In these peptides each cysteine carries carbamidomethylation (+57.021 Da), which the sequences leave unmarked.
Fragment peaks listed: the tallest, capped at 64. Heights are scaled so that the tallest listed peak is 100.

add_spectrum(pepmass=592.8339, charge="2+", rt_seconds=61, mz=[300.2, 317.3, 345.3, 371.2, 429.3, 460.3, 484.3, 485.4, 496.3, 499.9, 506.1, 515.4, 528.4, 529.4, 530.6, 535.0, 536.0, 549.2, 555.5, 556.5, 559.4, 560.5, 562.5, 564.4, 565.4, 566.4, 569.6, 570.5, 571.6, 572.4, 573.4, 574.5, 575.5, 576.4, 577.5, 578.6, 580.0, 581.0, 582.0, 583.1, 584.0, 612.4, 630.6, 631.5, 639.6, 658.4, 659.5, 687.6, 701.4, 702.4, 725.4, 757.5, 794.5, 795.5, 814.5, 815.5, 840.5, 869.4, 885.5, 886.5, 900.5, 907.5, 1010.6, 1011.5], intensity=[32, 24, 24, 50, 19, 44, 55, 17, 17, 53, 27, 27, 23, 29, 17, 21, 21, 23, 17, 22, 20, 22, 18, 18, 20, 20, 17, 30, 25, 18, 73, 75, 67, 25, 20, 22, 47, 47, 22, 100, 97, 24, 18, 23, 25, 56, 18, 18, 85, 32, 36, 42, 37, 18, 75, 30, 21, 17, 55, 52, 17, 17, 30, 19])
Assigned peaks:
y3 +AVR 345.3
y4 +D 460.3
y5 +I 573.4
y6 +Q 701.4
y7 +L 814.5
y8 +A 885.5
y9^2 +L 499.9
b3 +DAL 300.2
b4 +A 371.2
b5 +L 484.3
b6 +Q 612.4
b7 +I 725.4
b8 +D 840.5
b10 +AV 1010.6
b5+i 485.4
y6+i 702.4
y7+i 815.5
b10+i 1011.5
Call: DALALQIDAVR 99%
Mods: none
Chemical formula: C51H89N15O17
Precursor mass error: -2.4 ppm
Cleavages seen: 8 of 10
Precursor neutral mass: 1183.653 Da
Stretches of unproven order: D1-A2, A9-V10

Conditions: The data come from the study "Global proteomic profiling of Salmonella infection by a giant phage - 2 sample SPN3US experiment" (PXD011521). For digestion, trypsin was used. The measurements were made on LTQ Orbitrap Velos. Expect fragment mass errors of up to 0.5 m/z.